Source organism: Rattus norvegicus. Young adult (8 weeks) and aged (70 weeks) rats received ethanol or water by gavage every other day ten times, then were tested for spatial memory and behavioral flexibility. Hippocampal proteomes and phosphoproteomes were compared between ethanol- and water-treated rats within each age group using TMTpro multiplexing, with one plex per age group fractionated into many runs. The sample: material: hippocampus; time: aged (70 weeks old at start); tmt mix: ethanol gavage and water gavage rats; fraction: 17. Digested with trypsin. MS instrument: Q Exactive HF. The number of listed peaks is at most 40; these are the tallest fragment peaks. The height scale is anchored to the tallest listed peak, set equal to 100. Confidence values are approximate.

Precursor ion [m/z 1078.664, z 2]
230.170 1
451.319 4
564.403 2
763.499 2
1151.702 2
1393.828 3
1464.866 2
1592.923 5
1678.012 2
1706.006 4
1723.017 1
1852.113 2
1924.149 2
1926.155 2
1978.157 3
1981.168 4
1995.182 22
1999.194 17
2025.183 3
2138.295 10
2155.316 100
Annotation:
451.32  y1
564.40  y2
763.50  y4
1151.70  b4
1393.83  b6
1464.87  b7
1592.92  b8
1706.01  b9
1678.01  y9-H2O
Call: (+304.21)-RK(+304.21)EEIEAQIK(+304.21)
Conf.: 0.90
Modifications: a TMTpro tag on the N-terminus, a TMTpro tag on K2 and a TMTpro tag on K10
Molecular formula: C77[13C]21H169N19[15N]6O27
Share of listed intensity explained: 13%
Cleavages seen: 5 of 9
Protein: 26S proteasome non-ATPase regulatory subunit 9 (Psmd9, Q9WTV5)
Protein's organism: Rattus norvegicus
Measured neutral mass: 2155.313 Da